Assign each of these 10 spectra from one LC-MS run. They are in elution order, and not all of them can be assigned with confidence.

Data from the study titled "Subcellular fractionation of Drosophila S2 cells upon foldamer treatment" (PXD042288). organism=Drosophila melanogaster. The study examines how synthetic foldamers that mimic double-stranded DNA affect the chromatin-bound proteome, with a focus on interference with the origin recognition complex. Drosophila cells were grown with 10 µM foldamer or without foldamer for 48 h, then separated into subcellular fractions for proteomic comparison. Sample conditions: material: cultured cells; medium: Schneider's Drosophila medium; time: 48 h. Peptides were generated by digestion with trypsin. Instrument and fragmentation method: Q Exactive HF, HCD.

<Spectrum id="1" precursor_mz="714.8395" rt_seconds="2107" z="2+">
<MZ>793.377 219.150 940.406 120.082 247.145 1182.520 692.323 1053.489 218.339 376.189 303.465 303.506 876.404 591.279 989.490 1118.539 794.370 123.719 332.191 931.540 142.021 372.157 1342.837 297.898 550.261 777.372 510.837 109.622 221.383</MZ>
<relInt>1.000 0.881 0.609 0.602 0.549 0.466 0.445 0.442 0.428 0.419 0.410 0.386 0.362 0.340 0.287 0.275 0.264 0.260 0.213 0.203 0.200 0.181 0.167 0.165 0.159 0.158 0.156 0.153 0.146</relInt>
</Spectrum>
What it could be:
#1 FVELM(+15.99)TTGSDNAK, probability 99%
Mass error: +2.9 ppm
Share of listed intensity explained: 67%
Protein match: Tetraspanin (Tsp42Ee, Q8SY17)
Protein's organism: Drosophila melanogaster
Fragment ions: [(793.377, "y(8)"), (219.150, "a(2)"), (940.406, "y(9)"), (120.082, "imm F"), (247.145, "b(2)"), (1182.520, "y(11)"), (692.323, "y(7)"), (1053.489, "y(10)"), (376.189, "b(3)"), (876.404, "y(9)-64"), (591.279, "y(6)"), (989.490, "y(10)-64"), (1118.539, "y(11)-64"), (332.191, "y(3)")]

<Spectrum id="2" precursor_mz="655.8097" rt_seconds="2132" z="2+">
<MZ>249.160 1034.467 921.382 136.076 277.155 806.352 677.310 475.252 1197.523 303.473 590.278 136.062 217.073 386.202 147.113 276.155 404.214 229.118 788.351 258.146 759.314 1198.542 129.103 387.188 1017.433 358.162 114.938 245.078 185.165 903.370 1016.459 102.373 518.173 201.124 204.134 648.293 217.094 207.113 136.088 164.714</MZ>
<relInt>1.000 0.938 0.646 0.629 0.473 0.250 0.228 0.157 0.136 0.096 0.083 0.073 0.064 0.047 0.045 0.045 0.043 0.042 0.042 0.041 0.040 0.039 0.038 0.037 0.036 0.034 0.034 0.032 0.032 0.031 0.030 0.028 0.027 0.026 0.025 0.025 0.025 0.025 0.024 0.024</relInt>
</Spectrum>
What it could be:
#1 LYLDESDAQEK, probability 99%
Mass error: +0.8 ppm
Share of listed intensity explained: 89%
Fragment ions: [(249.160, "a(2)"), (1034.467, "y(9)"), (921.382, "y(8)"), (136.076, "imm Y"), (277.155, "b(2)"), (806.352, "y(7)"), (677.310, "y(6)"), (475.252, "y(4)"), (1197.523, "y(10)"), (590.278, "y(5)"), (386.202, "y(3)-18"), (147.113, "y(1)"), (276.155, "y(2)"), (404.214, "y(3)"), (229.118, "internal LD"), (788.351, "y(7)-18"), (258.146, "y(2)-18"), (129.103, "y(1)-18"), (387.188, "y(3)-17"), (358.162, "internal LDE"), (245.078, "internal DE"), (903.370, "y(8)-18"), (1016.459, "y(9)-18"), (201.124, "internal LD-28")]

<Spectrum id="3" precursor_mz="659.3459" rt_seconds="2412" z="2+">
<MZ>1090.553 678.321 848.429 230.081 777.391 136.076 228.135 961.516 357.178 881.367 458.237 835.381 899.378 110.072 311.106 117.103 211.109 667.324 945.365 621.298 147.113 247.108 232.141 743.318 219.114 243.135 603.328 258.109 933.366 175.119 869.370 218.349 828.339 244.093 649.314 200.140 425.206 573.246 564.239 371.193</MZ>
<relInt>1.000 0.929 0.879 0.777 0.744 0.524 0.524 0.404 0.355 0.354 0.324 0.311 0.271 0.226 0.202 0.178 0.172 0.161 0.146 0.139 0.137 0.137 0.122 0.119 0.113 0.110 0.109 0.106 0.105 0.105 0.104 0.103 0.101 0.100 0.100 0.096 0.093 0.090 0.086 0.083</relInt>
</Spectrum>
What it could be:
#1 VQELAVGYPEGR, probability 99%
Mass error: +3.6 ppm
Share of listed intensity explained: 62%
Protein match: LD05256p (Ntan1, Q8MSD1)
Protein's organism: Drosophila melanogaster
Fragment ions: [(1090.553, "y(10)"), (678.321, "y(6)"), (848.429, "y(8)"), (777.391, "y(7)"), (136.076, "imm Y"), (228.135, "b(2)"), (961.516, "y(9)"), (357.178, "b(3)"), (458.237, "y(4)"), (211.109, "b(2)-17"), (621.298, "y(5)"), (232.141, "y(2)"), (243.135, "internal EL"), (258.109, "internal QE"), (175.119, "y(1)"), (200.140, "a(2)"), (371.193, "internal QEL")]

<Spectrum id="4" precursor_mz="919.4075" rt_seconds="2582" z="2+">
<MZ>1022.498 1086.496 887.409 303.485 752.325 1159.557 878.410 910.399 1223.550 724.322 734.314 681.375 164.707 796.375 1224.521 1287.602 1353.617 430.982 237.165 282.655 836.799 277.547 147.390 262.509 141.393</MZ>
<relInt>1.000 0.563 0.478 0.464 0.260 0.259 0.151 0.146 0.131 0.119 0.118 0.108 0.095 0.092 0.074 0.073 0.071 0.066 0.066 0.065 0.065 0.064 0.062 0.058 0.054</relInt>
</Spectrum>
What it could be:
#1 EVEEQHPEDLFYM(+15.99)R, probability 60%
Fragment ions: [(1022.498, "y(8)-64"), (1086.496, "y(8)"), (887.409, "precursor-64(2+)"), (752.325, "b(6)"), (1159.557, "y(9)-64"), (910.399, "precursor-18(2+)"), (1223.550, "y(9)"), (724.322, "a(6)"), (734.314, "b(6)-18"), (681.375, "y(5)-64"), (1353.617, "b(11)")]

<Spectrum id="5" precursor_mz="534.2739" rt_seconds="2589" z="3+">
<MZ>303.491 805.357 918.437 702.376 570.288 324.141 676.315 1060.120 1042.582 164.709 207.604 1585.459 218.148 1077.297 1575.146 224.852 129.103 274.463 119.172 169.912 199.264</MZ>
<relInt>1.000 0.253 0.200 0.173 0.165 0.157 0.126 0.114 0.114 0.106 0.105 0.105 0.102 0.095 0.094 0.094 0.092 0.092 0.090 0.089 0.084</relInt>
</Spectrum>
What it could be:
#1 LEQQALLEEEAEAK, probability 90%
Mass error: +0.4 ppm
Share of listed intensity explained: 27%
Protein match: Eukaryotic translation initiation factor 3 subunit J (eIF3j, Q7K550)
Protein's organism: Drosophila melanogaster
Fragment ions: [(805.357, "y(7)"), (918.437, "y(8)"), (570.288, "b(5)"), (676.315, "y(6)"), (218.148, "y(2)"), (129.103, "y(1)-18")]

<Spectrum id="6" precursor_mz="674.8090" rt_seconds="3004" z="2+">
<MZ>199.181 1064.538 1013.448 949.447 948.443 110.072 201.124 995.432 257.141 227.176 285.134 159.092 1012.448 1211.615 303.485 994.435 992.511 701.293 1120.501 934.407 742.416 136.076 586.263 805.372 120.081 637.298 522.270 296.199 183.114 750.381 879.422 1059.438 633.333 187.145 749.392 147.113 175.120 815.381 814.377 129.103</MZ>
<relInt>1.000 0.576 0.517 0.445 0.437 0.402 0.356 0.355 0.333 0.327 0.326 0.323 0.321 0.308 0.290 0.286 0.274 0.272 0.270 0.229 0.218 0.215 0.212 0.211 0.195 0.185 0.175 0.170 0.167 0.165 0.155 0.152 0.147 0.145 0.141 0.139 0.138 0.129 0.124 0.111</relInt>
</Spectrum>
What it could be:
#1 EVWEDEWVEK, probability 90%
Mass error: +3.8 ppm
Share of listed intensity explained: 15%
Protein match: Karst, isoform E (kst, A8JNJ6)
Protein's organism: Drosophila melanogaster
Fragment ions: [(201.124, "a(2)"), (159.092, "imm W"), (1120.501, "y(8)"), (934.407, "y(7)"), (805.372, "y(6)"), (147.113, "y(1)"), (129.103, "y(1)-18")]

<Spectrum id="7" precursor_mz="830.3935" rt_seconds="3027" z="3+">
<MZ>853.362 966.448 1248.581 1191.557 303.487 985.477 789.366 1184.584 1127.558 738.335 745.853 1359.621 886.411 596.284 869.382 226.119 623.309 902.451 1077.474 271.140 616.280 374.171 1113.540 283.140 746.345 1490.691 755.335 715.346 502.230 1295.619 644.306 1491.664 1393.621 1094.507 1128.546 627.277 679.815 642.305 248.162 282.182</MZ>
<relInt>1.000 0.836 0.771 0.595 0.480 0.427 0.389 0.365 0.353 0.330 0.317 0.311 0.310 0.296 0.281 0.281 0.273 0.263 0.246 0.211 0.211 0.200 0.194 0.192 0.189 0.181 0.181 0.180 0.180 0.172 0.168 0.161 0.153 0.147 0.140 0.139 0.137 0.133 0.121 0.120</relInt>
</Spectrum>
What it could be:
#1 VGNPFEQNVQQGPQIDDDM(+15.99)LTK, probability 99%
Mass error: +1.9 ppm
Share of listed intensity explained: 82%
Fragment ions: [(853.362, "y(7)"), (966.448, "y(8)"), (1248.581, "y(11)"), (1191.557, "y(10)"), (985.477, "b(9)"), (789.366, "y(7)-64"), (1184.584, "y(11)-64"), (1127.558, "y(10)-64"), (738.335, "y(6)"), (1359.621, "y(12)-17"), (886.411, "b(8)"), (596.284, "y(10)(2+)"), (869.382, "b(8)-17"), (226.119, "internal PQ"), (623.309, "y(5)"), (902.451, "y(8)-64"), (1077.474, "y(9)-17"), (271.140, "b(3)"), (616.280, "y(11)-17(2+)"), (374.171, "internal PFE"), (1113.540, "b(10)"), (283.140, "internal QGP"), (755.335, "b(7)-17"), (715.346, "internal PFEQNV"), (502.230, "internal PFEQ"), (644.306, "b(6)"), (1094.507, "y(9)"), (627.277, "b(6)-17"), (679.815, "y(12)-18(2+)"), (248.162, "y(2)")]

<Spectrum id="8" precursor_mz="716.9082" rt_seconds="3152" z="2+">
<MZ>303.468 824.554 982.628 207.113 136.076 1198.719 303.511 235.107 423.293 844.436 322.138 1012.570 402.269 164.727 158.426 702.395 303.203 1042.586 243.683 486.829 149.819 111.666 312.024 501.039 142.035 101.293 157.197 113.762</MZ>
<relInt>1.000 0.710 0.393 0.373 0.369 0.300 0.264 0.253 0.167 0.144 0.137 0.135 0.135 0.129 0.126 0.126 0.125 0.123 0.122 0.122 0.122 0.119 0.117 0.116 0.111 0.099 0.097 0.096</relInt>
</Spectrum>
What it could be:
#1 YASEGTPLVLVVGK, probability 90%
Mass error: +3.1 ppm
Share of listed intensity explained: 48%
Protein match: Cytoplasmic aconitate hydratase (Irp-1A, Q9NFX3)
Protein's organism: Drosophila melanogaster
Fragment ions: [(824.554, "y(8)"), (982.628, "y(10)"), (207.113, "a(2)"), (136.076, "imm Y"), (1198.719, "y(12)"), (235.107, "b(2)"), (423.293, "internal PLVL"), (322.138, "b(3)"), (402.269, "y(4)"), (303.203, "y(3)")]

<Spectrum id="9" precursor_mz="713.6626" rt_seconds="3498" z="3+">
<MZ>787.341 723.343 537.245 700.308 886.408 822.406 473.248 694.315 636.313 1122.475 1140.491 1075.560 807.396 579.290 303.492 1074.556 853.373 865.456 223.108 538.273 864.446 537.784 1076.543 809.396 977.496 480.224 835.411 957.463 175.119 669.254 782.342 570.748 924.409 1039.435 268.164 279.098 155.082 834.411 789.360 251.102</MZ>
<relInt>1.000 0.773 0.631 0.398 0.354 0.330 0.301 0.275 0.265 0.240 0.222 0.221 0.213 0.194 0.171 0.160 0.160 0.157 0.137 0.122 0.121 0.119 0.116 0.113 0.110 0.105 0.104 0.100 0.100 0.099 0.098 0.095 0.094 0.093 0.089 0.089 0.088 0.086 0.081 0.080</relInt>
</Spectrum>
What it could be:
#1 YDSGVM(+15.99)LAADTLVSYGSM(+15.99)AR, probability 99%
Mass error: -0.0 ppm
Share of listed intensity explained: 65%
Protein match: Proteasome subunit beta type-4 (Prosbeta7, Q9VNA5)
Protein's organism: Drosophila melanogaster
Fragment ions: [(787.341, "y(7)"), (723.343, "y(7)-64"), (537.245, "y(5)"), (700.308, "y(6)"), (886.408, "y(8)"), (822.406, "y(8)-64"), (473.248, "y(5)-64"), (636.313, "y(6)-64"), (1122.475, "b(11)-18"), (1140.491, "b(11)"), (853.373, "b(8)"), (480.224, "y(4)"), (175.119, "y(1)"), (669.254, "b(6)"), (782.342, "b(7)"), (924.409, "b(9)"), (1039.435, "b(10)"), (279.098, "b(2)"), (251.102, "a(2)")]

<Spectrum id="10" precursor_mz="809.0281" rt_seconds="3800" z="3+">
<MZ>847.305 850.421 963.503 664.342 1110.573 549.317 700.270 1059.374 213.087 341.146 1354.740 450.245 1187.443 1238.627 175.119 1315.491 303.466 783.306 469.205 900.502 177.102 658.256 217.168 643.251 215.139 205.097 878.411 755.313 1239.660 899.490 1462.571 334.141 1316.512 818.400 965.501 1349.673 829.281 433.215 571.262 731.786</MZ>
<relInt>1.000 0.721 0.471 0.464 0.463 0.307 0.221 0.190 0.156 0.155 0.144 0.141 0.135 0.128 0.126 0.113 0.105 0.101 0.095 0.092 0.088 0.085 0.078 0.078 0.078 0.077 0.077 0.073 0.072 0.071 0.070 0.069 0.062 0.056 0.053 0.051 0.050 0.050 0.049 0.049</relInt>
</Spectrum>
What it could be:
#1 (+42.01)-AYNHDGM(+15.99)PDQQFLWDVFQR, probability 99%
Mass error: +1.3 ppm
Share of listed intensity explained: 81%
Protein match: RE34768p (Alg-2, Q8SYT2)
Protein's organism: Drosophila melanogaster
Fragment ions: [(847.305, "b(7)"), (850.421, "y(6)"), (963.503, "y(7)"), (664.342, "y(5)"), (1110.573, "y(8)"), (549.317, "y(4)"), (700.270, "b(6)"), (1059.374, "b(9)"), (213.087, "internal PD"), (341.146, "internal PDQ"), (450.245, "y(3)"), (1187.443, "b(10)"), (1238.627, "y(9)"), (175.119, "y(1)"), (1315.491, "b(11)"), (783.306, "b(7)-64"), (469.205, "internal PDQQ"), (658.256, "b(11)(2+)"), (643.251, "b(5)"), (1462.571, "b(12)"), (1349.673, "y(10)-17"), (433.215, "y(3)-17"), (731.786, "b(12)(2+)")]